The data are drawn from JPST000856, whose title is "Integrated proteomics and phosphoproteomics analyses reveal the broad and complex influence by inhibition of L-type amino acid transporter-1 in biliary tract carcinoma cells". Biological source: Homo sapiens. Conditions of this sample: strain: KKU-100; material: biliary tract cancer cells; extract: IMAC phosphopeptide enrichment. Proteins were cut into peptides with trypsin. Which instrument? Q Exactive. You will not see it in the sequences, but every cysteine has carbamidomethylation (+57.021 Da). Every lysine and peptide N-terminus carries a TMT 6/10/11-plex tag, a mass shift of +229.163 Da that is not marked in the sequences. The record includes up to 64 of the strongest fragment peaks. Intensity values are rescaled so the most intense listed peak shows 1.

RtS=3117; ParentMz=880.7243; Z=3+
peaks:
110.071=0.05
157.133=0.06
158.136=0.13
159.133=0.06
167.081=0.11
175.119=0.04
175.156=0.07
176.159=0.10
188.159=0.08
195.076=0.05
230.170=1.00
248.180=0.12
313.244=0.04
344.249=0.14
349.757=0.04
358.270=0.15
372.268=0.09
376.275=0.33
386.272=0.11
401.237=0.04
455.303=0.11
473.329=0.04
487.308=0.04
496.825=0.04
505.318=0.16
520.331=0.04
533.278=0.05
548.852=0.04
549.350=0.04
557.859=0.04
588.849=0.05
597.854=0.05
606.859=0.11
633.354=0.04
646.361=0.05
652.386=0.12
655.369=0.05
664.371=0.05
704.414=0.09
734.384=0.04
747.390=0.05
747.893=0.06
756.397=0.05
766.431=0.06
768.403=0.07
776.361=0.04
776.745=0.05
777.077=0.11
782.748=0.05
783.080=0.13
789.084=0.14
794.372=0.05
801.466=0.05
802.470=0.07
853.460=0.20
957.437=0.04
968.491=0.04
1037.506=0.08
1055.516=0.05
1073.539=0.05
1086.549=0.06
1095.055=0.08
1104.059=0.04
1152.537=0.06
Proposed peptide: RKPS(ph)TS(ph)DDS(ph)DSNFEK, weak, 40%; alternatively RKPS(ph)T(ph)S(ph)DDSDSNFEK, very weak, 20%; alternatively RKPS(ph)T(ph)SDDS(ph)DSNFEK, very weak, 20%; alternatively RKPS(ph)TSDDS(ph)DS(ph)NFEK, very weak, 10%
The fragments leave the site open.
Protein match: DNA topoisomerase 2-alpha (TOP2A, P11388); Protein positions: 1466-1480; Taxon: Homo sapiens
Fragment ions for the leading candidate:
230.170: cleaved tag
372.268: b2++
376.275: y1
386.272: b1
455.303: b4-H3PO4++
487.308: y2-H2O
505.318: y2
652.386: y3
766.431: y4
853.460: y5
968.491: y6
1037.506: y7-H3PO4
1152.537: y8-H3PO4